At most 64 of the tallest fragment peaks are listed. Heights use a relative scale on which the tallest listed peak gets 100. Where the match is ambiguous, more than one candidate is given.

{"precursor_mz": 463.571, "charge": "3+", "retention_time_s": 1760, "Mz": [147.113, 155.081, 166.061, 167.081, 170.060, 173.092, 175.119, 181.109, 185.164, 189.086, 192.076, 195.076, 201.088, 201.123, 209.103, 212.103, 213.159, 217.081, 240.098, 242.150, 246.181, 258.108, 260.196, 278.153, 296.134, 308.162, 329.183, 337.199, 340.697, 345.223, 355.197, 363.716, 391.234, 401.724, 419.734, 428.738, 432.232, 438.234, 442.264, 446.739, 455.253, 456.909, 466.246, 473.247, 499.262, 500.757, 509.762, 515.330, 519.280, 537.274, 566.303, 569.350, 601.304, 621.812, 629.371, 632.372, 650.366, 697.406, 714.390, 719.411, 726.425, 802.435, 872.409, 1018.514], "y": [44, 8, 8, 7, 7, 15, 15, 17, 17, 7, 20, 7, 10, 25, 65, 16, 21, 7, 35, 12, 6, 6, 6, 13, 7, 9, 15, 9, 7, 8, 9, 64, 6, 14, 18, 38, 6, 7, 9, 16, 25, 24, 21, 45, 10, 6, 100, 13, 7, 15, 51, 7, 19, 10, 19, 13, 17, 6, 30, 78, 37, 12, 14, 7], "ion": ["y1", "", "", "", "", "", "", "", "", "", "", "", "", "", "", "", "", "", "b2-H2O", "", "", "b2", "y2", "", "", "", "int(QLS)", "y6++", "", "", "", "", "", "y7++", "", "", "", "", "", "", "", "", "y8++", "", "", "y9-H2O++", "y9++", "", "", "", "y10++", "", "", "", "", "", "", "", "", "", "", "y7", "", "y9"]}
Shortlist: {"EQLSEEAREGIK": "confident"}
PTMs: none; Formula: C57H97N17O23; Calculated mass: 1387.6943 Da; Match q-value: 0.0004; Protein: DnaJ homolog subfamily B member 11 (DNAJB11, Q3ZBA6); Protein positions: 329-340; Organism: Bos taurus; Order not shown by the fragments: E1-Q2, A7-G10
Probable second peptide in the scan: AHSIQIMK/2 at m/z 464.26, with b2 209.103; y2 278.153; b3 296.134; y3 391.234; b5 537.274; y6 719.411

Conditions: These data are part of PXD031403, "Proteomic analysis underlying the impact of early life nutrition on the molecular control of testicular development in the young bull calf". The sample comes from Bos taurus. Sample conditions: material: testes parenchyma. Digestion protease: trypsin. Instrument: Q Exactive (fragmentation by HCD).